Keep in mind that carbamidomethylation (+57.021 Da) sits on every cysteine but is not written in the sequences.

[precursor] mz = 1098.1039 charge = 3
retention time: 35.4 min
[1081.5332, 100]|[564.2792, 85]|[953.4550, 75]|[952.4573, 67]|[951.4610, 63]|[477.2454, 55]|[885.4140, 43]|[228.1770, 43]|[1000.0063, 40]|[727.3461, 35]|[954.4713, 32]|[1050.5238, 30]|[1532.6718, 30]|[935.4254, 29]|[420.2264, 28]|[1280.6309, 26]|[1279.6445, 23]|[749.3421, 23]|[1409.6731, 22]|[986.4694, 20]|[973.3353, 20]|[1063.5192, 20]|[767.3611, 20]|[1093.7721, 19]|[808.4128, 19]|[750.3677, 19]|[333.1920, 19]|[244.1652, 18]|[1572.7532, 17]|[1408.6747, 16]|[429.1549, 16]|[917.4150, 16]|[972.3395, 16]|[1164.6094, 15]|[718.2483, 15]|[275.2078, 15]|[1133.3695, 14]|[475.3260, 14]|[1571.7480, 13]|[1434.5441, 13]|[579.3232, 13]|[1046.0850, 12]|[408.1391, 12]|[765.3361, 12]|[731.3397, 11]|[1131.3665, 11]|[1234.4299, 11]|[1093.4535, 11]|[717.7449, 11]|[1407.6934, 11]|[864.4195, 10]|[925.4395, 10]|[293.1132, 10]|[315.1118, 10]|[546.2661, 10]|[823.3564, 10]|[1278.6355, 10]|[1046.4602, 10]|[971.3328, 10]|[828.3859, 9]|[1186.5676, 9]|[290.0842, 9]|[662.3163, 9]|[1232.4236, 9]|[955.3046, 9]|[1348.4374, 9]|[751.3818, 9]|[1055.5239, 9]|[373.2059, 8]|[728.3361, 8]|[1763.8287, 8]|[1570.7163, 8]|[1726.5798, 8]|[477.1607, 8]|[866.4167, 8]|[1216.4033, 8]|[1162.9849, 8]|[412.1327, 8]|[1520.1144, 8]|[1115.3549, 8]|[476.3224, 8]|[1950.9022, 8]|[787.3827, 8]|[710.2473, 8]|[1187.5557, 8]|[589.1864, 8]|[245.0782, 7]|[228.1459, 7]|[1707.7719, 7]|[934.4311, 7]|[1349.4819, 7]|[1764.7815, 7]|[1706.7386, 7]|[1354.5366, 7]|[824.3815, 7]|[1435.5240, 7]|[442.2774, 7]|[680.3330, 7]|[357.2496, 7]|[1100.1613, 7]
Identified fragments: 953.4550 [y8 2nd isotope]; 952.4573 [y8 isotope]; 951.4610 [y8]; 1050.5238 [y9]; 429.1549 [b4]; 275.2078 [y2]; 475.3260 [y4]; 1131.3665 [b10]; 864.4195 [y7]; 315.1118 [b3]; 1278.6355 [y11]; 971.3328 [b9]; 1232.4236 [b11]; 412.1327 [b4-NH3]; 589.1864 [b5]; 934.4311 [y8-NH3]
Candidates:
1. CPGNCDN(-nh3)GLCTNSCEYEDLVSNCDSLKK 30%
2. something unlisted 70%
Neutral mass: 3291.290 Da

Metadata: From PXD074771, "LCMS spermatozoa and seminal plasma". In terms of species, the sample is from Equus caballus. The sample: material: seminal plasma. Digestion was done with trypsin. For these measurements the instrument was Q Exactive HF and fragmentation was done by HCD.